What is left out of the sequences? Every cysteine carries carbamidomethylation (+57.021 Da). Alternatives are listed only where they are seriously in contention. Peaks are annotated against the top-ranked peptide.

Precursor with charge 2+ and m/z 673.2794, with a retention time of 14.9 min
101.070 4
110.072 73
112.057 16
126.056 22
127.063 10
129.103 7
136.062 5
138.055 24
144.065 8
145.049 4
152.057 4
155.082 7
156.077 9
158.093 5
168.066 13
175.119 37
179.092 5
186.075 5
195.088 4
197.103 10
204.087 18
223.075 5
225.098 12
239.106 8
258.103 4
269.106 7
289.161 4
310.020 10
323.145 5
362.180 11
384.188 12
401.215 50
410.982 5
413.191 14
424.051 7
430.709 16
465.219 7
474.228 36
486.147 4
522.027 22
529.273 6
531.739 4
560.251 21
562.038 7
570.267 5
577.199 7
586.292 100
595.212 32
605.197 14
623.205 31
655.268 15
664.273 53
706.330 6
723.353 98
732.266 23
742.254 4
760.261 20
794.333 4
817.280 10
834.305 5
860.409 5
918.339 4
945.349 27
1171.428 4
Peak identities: 175.119: y1; 401.215: y3; 529.273: y4; 586.292: y5; 723.353: y6; 362.180: y6^2; 860.409: y7; 430.709: y7^2; 474.228: y8^2; 531.739: y9^2; 560.251: y10^2; 486.147: b5; 623.205: b6; 760.261: b7; 817.280: b8; 945.349: b9; 1171.428: b11; 158.093: y1-NH3; 384.188: y3-NH3; 706.330: y6-NH3; 465.219: y8-H2O^2; 605.197: b6-H2O; 742.254: b7-H2O; 595.212: a6; 732.266: a7; 664.273: parent-H2O^2; 195.088: HG internal; 197.103: SH-CO internal; 225.098: SH internal; 323.145: HGQ internal; 101.070: immonium Q; 110.072: immonium H
Possible sequences:
1) [-17.0265]-QDGDSHHGQPER [99%]
Chemical formula: C53H76N20O22
Cleavages seen: 9 of 11
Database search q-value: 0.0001
Source protein: Repetin (RPTN, Q6XPR3)
Protein's organism: Homo sapiens
Neutral mass: 1344.544 Da

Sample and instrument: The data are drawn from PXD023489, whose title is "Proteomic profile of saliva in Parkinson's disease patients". Material from Homo sapiens was analysed. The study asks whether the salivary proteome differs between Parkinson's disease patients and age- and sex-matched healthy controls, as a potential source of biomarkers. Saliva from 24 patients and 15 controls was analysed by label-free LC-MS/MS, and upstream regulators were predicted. Experimental condition: material: saliva. Proteins were subjected to digestion with trypsin. Spectrometer: Q Exactive.